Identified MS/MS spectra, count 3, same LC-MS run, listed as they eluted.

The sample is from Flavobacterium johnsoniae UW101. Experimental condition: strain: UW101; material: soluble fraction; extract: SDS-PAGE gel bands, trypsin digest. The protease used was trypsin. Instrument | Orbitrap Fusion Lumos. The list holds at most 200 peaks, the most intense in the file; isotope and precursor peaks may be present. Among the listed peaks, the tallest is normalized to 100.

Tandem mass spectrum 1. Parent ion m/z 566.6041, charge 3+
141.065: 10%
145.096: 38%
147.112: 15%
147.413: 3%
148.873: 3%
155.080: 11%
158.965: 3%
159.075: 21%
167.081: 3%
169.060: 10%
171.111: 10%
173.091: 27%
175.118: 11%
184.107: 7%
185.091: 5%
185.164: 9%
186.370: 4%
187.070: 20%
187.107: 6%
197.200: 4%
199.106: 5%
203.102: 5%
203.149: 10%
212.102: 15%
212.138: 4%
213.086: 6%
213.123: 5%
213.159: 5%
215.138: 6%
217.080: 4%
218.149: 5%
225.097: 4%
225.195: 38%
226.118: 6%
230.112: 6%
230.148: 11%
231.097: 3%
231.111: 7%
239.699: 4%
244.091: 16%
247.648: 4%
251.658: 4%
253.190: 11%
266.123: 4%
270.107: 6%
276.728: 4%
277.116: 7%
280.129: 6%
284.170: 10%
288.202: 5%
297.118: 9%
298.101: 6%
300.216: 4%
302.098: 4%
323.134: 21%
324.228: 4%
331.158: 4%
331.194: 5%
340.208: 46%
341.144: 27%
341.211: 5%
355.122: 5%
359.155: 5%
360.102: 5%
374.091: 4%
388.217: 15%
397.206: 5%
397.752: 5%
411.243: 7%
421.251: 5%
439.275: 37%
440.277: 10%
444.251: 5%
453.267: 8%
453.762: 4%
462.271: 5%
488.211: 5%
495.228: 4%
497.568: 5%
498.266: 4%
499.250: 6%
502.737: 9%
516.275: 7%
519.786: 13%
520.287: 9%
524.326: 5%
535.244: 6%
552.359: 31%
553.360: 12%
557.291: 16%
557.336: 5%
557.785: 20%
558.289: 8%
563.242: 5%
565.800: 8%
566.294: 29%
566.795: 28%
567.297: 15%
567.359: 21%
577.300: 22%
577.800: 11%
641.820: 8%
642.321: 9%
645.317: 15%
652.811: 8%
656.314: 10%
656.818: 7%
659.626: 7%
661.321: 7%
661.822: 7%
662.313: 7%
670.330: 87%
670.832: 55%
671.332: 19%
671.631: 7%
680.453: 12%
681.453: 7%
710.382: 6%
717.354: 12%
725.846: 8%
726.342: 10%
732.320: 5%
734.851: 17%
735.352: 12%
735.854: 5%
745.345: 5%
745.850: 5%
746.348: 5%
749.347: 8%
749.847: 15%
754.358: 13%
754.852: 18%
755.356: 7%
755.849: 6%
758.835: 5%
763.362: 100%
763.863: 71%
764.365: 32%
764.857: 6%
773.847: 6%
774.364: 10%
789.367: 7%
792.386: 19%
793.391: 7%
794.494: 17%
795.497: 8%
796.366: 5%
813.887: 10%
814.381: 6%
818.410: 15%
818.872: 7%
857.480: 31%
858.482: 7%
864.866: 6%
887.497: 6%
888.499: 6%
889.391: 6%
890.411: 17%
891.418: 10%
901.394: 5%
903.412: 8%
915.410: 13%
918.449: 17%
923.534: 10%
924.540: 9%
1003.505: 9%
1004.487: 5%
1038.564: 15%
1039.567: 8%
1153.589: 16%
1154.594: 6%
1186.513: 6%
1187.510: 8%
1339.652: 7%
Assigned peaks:
m/z 763.362: y13++
m/z 670.330: y11++
m/z 763.863: y13++ isotope
m/z 670.832: y11++ isotope
m/z 340.208: y2
m/z 145.096: a2
m/z 439.275: y3
m/z 764.365: y13++ 2nd isotope
m/z 552.359: y4
m/z 173.091: b2
m/z 341.144: b4-H2O
m/z 577.300: y9++
m/z 159.075: internal-TG
m/z 187.070: internal-GE
m/z 671.332: y11++ 2nd isotope
m/z 754.852: y13-NH3++
m/z 734.851: y12++
m/z 794.494: y6
m/z 244.091: internal-EN
m/z 1153.589: y9
m/z 212.102: b3-H2O
m/z 1038.564: y8
m/z 519.786: y8++
m/z 754.358: y13-H2O++
m/z 553.360: y4 isotope
m/z 735.352: y12++ isotope
m/z 680.453: y5
m/z 155.080: b2-H2O
m/z 577.800: y9++ isotope
m/z 726.342: y12-NH3++
m/z 169.060: internal-GE-H2O
m/z 923.534: y7
m/z 440.277: y3 isotope
m/z 203.149: y1
m/z 141.065: internal-TG-H2O
m/z 813.887: y14++
m/z 185.164: internal-LV-CO
m/z 520.287: y8++ isotope
m/z 642.321: y10++ isotope
m/z 924.540: y7 isotope
m/z 641.820: y10++
m/z 795.497: y6 isotope
m/z 725.846: y12-H2O++
m/z 453.267: y7-H2O++
m/z 1039.567: y8 isotope
m/z 755.356: y13-NH3++ isotope
m/z 661.822: y11-NH3++
m/z 661.321: y11-H2O++
m/z 1339.652: y11
m/z 681.453: y5 isotope
m/z 230.112: b3
m/z 1154.594: y9 isotope
m/z 462.271: y7++
m/z 397.752: y6++
m/z 360.102: internal-EDD
m/z 735.854: y12++ 2nd isotope
m/z 359.155: b4
m/z 213.159: internal-LV
m/z 341.211: y2 isotope
m/z 302.098: internal-GED
m/z 453.762: y7-NH3++
m/z 331.158: a4
Proposed peptide: ATGEGEDDENKLVHR(+28.03)
Match confidence: 0.90

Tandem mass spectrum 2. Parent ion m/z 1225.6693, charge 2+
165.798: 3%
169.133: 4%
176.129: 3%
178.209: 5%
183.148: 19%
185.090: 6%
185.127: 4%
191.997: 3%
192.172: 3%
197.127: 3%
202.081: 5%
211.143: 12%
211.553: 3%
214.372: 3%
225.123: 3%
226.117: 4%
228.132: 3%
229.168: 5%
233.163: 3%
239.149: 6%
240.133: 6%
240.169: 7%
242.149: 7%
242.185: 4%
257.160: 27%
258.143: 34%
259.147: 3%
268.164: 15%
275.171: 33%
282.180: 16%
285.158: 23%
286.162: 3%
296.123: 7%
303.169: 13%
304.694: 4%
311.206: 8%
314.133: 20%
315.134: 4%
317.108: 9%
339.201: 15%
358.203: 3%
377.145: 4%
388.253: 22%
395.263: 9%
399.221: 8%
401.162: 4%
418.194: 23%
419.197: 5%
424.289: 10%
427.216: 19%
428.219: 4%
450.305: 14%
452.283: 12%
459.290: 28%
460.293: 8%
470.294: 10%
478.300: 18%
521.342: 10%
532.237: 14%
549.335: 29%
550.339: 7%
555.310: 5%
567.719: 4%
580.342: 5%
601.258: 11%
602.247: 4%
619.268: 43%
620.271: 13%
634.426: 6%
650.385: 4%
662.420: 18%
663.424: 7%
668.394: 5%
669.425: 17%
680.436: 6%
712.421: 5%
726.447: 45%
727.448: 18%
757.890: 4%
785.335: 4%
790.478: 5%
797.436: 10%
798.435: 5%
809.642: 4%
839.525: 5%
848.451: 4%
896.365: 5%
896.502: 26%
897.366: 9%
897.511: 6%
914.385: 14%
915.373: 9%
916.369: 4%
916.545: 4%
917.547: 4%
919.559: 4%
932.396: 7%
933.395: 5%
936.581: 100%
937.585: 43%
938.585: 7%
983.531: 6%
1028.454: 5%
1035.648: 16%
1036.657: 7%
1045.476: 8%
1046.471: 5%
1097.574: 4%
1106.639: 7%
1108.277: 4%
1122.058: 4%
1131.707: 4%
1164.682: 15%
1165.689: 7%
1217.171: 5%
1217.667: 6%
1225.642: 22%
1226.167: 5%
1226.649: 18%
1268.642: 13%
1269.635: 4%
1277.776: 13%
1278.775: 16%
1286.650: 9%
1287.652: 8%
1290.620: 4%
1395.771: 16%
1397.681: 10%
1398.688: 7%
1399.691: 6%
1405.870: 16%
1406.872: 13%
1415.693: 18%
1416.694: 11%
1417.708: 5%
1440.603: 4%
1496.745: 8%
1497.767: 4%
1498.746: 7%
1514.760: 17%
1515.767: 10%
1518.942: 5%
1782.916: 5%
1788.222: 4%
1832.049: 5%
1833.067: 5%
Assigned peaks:
m/z 936.581: y9
m/z 726.447: y7
m/z 619.268: b5
m/z 937.585: y9 isotope
m/z 258.143: y2-NH3
m/z 275.171: y2
m/z 549.335: internal-PIGPIA
m/z 459.290: y4
m/z 257.160: y2-H2O
m/z 285.158: b2-H2O
m/z 418.194: b3
m/z 388.253: y3
m/z 314.133: internal-PSE
m/z 183.148: internal-PI-CO
m/z 427.216: internal-PSEI
m/z 1415.693: b12
m/z 727.448: y7 isotope
m/z 478.300: internal-PIGPI
m/z 669.425: y6
m/z 1514.760: b13
m/z 1278.775: y12 isotope
m/z 1035.648: y10
m/z 1405.870: y13
m/z 282.180: internal-PIA
m/z 339.201: internal-GPIA
m/z 268.164: internal-PIG
m/z 1164.682: y11
m/z 914.385: b8-H2O
m/z 532.237: b4
m/z 1406.872: y13 isotope
m/z 620.271: b5 isotope
m/z 303.169: b2
m/z 1268.642: b11-H2O
m/z 1277.776: y12
m/z 211.143: internal-PI
m/z 1416.694: b12 isotope
m/z 601.258: b5-H2O
m/z 1515.767: b13 isotope
m/z 470.294: internal-KLEV
m/z 1397.681: b12-H2O
m/z 317.108: internal-DNS
m/z 1286.650: b11
m/z 395.263: internal-PIAI
m/z 915.373: b8-NH3
m/z 460.293: y4 isotope
m/z 1496.745: b13-H2O
m/z 1045.476: b9
m/z 1287.652: b11 isotope
m/z 296.123: internal-PSE-H2O
m/z 1165.689: y11 isotope
m/z 550.339: internal-PIGPIA isotope
m/z 1036.657: y10 isotope
m/z 938.585: y9 2nd isotope
m/z 932.396: b8
m/z 242.149: internal-IQ
m/z 1398.688: b12-H2O isotope
m/z 185.090: internal-SP
m/z 1399.691: b12-H2O 2nd isotope
m/z 668.394: internal-PSEIKL
m/z 933.395: b8 isotope
m/z 202.081: internal-NS
m/z 419.197: b3 isotope
m/z 1417.708: b12 2nd isotope
m/z 555.310: internal-PSEIK
m/z 1518.942: y14
m/z 1028.454: b9-NH3
m/z 1046.471: b9 isotope
m/z 839.525: y8
m/z 757.890: b13++
m/z 185.127: internal-IA
m/z 919.559: y9-NH3
m/z 401.162: internal-SPSE
m/z 377.145: internal-FDN
m/z 242.185: internal-IK
m/z 785.335: b7-H2O
m/z 916.369: b8-NH3 isotope
m/z 428.219: internal-PSEI isotope
m/z 602.247: b5-NH3
m/z 169.133: internal-VP-CO
m/z 315.134: internal-PSE isotope
m/z 916.545: y17++
m/z 259.147: y2-NH3 isotope
m/z 197.127: internal-VP
m/z 286.162: b2-H2O isotope
Proposed peptide: (+42.01)-IFDNSPSEIKLEVPIGPIAIQK
Match confidence: 0.90

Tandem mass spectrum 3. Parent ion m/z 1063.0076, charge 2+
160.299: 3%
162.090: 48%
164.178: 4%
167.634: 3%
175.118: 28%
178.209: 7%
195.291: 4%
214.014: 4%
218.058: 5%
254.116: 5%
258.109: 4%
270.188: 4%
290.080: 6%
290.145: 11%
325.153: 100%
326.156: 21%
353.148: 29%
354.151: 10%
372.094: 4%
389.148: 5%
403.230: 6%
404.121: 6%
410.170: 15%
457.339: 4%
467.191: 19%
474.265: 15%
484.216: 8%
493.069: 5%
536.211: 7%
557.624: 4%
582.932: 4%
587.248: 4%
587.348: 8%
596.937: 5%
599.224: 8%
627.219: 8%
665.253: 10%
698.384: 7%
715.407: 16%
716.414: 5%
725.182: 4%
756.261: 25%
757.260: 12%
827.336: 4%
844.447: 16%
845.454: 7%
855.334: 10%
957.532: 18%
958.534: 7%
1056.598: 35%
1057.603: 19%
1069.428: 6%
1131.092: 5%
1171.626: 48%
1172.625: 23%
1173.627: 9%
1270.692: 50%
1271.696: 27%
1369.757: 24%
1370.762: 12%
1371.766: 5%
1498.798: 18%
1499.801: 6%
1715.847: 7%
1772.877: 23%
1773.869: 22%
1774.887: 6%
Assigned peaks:
m/z 325.153: a2
m/z 1270.692: y11
m/z 162.090: a1
m/z 1171.626: y10
m/z 1056.598: y9
m/z 353.148: b2
m/z 175.118: y1
m/z 1271.696: y11 isotope
m/z 756.261: b6
m/z 1369.757: y12
m/z 1772.877: y16
m/z 1172.625: y10 isotope
m/z 1773.869: y16 isotope
m/z 326.156: a2 isotope
m/z 467.191: b4
m/z 1057.603: y9 isotope
m/z 1498.798: y13
m/z 957.532: y8
m/z 715.407: y6
m/z 844.447: y7
m/z 410.170: b3
m/z 474.265: y4
m/z 1370.762: y12 isotope
m/z 757.260: b6 isotope
m/z 290.145: y2
m/z 855.334: b7
m/z 354.151: b2 isotope
m/z 1173.627: y10 2nd isotope
m/z 599.224: a5
m/z 627.219: b5
m/z 587.348: y5
m/z 958.534: y8 isotope
m/z 698.384: y6-NH3
m/z 845.454: y7 isotope
m/z 1715.847: y15
m/z 290.080: internal-C(+57.02)E
m/z 1774.887: y16 2nd isotope
m/z 1499.801: y13 isotope
m/z 404.121: internal-GGC(+57.02)E
m/z 1069.428: b9
m/z 403.230: y3
m/z 1371.766: y12 2nd isotope
m/z 218.058: internal-GC(+57.02)
m/z 716.414: y6 isotope
m/z 389.148: internal-C(+57.02)EV
m/z 827.336: a7
m/z 258.109: internal-EQ
Proposed peptide: (+26.02)-YYGGC(+57.02)EVVDVIEQIAIDR
Match confidence: 0.85